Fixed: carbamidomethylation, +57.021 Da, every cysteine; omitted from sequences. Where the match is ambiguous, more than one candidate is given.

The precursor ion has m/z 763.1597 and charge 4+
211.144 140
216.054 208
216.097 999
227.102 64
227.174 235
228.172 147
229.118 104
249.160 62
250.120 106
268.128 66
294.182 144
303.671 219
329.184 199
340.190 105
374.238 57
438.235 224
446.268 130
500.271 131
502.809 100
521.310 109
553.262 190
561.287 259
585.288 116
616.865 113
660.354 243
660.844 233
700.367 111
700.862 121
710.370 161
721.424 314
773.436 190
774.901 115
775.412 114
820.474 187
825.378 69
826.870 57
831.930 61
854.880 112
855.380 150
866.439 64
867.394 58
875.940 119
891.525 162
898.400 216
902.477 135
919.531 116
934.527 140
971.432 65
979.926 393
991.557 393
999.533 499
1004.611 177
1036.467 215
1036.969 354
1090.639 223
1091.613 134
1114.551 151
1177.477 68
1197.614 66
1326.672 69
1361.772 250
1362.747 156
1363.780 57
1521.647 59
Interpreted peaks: 227.17 b(2); 228.17 y(2)-18; 374.24 y(4); 521.31 y(5); 660.84 b(12)^2+; 721.42 y(7); 774.90 b(14)^2+; 831.93 b(15)^2+; 866.44 b(16)-18^2+; 934.53 y(9); 991.56 y(10); 1090.64 y(11)
Peptide candidates:
1. LIVKPPHDAAYDVENSPIVGNVSLFGAVK (good, 90%)
Modified residues: none; Calculated monoisotopic mass: 3048.6284 Da; Precursor mass error: -6.1 ppm; Share of listed intensity explained: 19%; Observed mass: 3048.610 Da

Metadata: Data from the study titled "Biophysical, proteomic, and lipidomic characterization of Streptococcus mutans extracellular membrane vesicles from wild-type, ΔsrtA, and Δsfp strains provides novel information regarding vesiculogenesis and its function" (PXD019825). Source species: Streptococcus mutans serotype C. Sample details: material: cytoplasmic membrane; medium: Terleckyj defined medium; genotype: wild type. Digest: trypsin. MS instrument: Q Exactive HF.